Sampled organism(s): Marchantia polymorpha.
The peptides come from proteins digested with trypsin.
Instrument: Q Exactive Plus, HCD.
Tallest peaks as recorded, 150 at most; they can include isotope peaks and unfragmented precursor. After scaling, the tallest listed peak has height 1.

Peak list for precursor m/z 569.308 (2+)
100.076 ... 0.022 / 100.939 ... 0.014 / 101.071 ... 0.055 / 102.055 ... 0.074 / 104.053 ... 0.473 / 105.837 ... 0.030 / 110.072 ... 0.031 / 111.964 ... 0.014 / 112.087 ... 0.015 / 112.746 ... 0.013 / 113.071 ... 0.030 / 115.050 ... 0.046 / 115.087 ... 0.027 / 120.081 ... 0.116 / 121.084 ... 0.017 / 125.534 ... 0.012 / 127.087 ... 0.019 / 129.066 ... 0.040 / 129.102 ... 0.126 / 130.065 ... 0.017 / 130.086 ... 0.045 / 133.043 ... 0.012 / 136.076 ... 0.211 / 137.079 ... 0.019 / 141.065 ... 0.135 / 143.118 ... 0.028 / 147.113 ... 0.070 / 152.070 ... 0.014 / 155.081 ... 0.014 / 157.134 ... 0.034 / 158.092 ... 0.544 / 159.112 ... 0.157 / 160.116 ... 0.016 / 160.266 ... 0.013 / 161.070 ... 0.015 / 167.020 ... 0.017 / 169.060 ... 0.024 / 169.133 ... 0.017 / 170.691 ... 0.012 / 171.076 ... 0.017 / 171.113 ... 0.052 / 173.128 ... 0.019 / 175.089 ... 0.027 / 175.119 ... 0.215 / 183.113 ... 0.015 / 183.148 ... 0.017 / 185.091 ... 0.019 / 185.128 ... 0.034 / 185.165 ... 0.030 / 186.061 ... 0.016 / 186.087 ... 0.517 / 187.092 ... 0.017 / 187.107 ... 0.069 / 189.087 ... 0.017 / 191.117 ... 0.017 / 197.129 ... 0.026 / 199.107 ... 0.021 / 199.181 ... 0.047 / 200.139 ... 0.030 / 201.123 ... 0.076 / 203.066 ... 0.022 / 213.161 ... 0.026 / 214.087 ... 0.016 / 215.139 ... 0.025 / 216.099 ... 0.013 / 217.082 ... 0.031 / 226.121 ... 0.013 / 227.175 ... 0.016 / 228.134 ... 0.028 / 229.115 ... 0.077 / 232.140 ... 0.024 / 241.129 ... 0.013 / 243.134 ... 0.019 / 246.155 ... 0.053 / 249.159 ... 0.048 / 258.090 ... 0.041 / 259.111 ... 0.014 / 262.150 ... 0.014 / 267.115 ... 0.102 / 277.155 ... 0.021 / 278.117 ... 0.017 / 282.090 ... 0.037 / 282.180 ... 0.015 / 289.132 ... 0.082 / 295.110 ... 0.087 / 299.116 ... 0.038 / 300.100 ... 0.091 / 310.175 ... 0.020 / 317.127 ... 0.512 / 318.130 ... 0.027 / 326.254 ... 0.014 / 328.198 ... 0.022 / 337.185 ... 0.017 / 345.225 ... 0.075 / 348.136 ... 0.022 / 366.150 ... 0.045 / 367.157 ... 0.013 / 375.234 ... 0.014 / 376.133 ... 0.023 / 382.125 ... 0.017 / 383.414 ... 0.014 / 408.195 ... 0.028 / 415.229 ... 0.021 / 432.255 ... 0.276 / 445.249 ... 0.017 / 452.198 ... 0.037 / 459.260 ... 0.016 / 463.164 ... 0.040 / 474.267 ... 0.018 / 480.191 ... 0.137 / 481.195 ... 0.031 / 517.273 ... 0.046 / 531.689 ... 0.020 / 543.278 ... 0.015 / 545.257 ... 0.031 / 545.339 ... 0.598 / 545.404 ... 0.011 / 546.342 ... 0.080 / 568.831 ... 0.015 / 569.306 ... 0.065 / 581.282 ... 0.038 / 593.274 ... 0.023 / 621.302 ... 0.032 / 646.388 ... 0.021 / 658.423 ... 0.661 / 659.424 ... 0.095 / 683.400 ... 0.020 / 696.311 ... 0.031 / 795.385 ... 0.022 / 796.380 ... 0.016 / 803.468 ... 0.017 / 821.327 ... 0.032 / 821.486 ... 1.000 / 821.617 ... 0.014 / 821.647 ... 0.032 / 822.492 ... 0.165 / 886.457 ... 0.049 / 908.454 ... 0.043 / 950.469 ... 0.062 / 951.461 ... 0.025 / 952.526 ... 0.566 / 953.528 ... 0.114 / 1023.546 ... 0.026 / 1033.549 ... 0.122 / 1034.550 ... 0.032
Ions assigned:
y1: 175.119
y2: 246.155
y3: 345.225
y4: 432.255
y5: 545.339
y6: 658.423
y7: 821.486
y8: 952.526
b2: 186.087
b3: 317.127
b4: 480.191
b5: 593.274
y3-NH3: 328.198
y4-NH3: 415.229
y7-H2O: 803.468
b2-NH3: 169.060
b3-H2O: 299.116
b3-NH3: 300.100
b4-NH3: 463.164
a2: 158.092
a3: 289.132
a4: 452.198
precursor^2+: 569.306
internal-VA-CO: 143.118
internal-SV-CO: 159.112
internal-VA: 171.113
internal-IS-CO: 173.128
internal-IS-H2O: 183.113
internal-SV: 187.107
internal-II-CO: 199.181
internal-IS: 201.123
internal-II: 227.175
internal-YI-CO: 249.159
internal-MY-CO: 267.115
internal-YI: 277.155
internal-MY: 295.110
internal-AMY: 366.150
internal-MYI: 408.195
imm(M): 104.053
imm(R-NH3): 112.087
imm(Y): 136.076
imm(Y) iso1: 137.079
internal-SV-CO iso1: 160.116
b2 iso1: 187.092
b3 iso1: 318.130
internal-AMY iso1: 367.157
b4 iso1: 481.195
y5 iso1: 546.342
y6 iso1: 659.424
y7 iso1: 822.492
y8 iso1: 953.528
Peptide: NAMYIISVAR [firm]
PTMs: none; Chemical formula: C50H84N14O14S; Theoretical neutral mass: 1136.6012 Da; Matched intensity: 74%; Backbone bonds with an ion: 8 of 9; Observed mass: 1136.601 Da; Residues whose order the peaks leave open: N1-A2